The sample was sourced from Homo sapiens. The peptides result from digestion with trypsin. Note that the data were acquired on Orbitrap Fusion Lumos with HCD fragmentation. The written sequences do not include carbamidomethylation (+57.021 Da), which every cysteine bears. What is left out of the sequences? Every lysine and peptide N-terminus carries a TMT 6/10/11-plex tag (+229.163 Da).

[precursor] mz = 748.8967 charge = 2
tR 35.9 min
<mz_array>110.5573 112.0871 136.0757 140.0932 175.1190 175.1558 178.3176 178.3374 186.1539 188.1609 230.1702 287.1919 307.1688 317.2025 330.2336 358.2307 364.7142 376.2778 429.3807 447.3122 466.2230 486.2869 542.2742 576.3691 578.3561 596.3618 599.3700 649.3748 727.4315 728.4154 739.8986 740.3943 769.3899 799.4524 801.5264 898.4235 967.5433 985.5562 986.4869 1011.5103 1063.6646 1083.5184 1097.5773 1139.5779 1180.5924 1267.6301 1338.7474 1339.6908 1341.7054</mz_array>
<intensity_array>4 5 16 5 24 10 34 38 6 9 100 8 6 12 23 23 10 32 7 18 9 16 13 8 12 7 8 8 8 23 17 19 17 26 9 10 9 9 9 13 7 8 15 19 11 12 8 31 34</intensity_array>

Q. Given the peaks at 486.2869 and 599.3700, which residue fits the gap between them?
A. Observed 113.0831, residue mass 113.0841, matched to leucine or isoleucine (L/I).

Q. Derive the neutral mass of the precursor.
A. Take the m/z, subtract 1.00728, multiply what remains by 2, and you get 1495.779 Da.

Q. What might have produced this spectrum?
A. QQLEAVSYSSR
Estimated confidence: 99%
Lower-ranked matches: none found

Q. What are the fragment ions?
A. immonium R-NH3 112.0871 | immonium Y 136.0757 | y1 175.1190 | tag ion 230.1702 | a1 330.2336 | b1 358.2307 | b2 486.2869 | b3 599.3700 | b4 728.4154 | precursor-H2O^2+ 739.8986 | precursor-NH3^2+ 740.3943 | y7 769.3899 | b5 799.4524 | y8 898.4235 | b7-H2O 967.5433 | b7 985.5562 | y9 1011.5103 | y10 1139.5779

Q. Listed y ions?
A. y1, y7, y8, y9 and y10.

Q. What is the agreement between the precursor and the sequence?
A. With a calculated m/z of 748.8990, the error comes to -3.0 ppm.